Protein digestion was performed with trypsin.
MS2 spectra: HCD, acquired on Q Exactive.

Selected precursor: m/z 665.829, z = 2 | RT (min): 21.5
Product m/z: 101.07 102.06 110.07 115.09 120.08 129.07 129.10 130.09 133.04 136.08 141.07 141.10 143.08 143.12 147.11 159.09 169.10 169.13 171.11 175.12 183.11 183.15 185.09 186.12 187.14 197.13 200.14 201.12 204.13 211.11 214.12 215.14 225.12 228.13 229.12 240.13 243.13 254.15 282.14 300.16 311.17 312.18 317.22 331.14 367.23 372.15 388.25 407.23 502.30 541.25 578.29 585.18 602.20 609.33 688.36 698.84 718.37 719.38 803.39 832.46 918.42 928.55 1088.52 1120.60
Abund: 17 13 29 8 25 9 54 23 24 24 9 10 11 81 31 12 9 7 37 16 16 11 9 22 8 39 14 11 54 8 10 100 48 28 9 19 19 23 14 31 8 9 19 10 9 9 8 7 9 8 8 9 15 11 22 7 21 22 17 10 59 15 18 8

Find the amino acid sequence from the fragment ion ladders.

From precursor m/z 665.829 and charge 2+, the neutral mass comes to 1329.643 Da.

y ladder, starting at 19.018 for water plus a proton, read from the C-terminus:
y1 147.11: +128.09 = K
y2 204.13: +57.02 = G
y3 317.22: +113.09 = L/I
y4 388.25: +71.03 = A
y5 502.30: +114.05 = N
y? 688.36: +186.06 = possibly W, or A + D, or E + G
y? 803.39: +115.03 = D
y? 918.42: +115.03 = maybe D
y? 1088.52: +170.10 = possibly A + V, or G + L/I
Gap from the last y ion to MH+: 242.13 = possibly E + L/I, or K + N

b ladder as read from the N-terminus, with a proton (1.007) as the base:
b2 243.13: +242.12 = possibly E + L/I, or K + N
b3 300.16: +57.03 = G

From b 300.16, y 918.42 and the neutral mass: 113.08 = L/I

So far the sequence reads <gap 242.12>GL<gap 115.03>D<gap 186.06>NALGK, with masses in place of the unread parts. L = Leu or Ile.

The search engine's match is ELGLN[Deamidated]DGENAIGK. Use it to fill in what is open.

242.12 = EL (calculated 242.127)
115.03 = N[Deamidated] (calculated 115.027)
186.06 = GE (calculated 186.064)
The whole peptide comes to 1329.641 Da, against 1329.643 measured.

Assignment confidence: very strong
Peak assignments: 102.06 = a1; 129.10 = y1-H2O; 130.09 = y1-NH3; 147.11 = y1; 186.12 = y2-H2O; 204.13 = y2; 215.14 = a2; 225.12 = b2-H2O; 243.13 = b2; 282.14 = b3-H2O; 300.16 = b3; 317.22 = y3; 372.15 = internal GENA; 388.25 = y4; 502.30 = y5; 688.36 = y7; 803.39 = y8; 918.42 = y9; 1088.52 = y11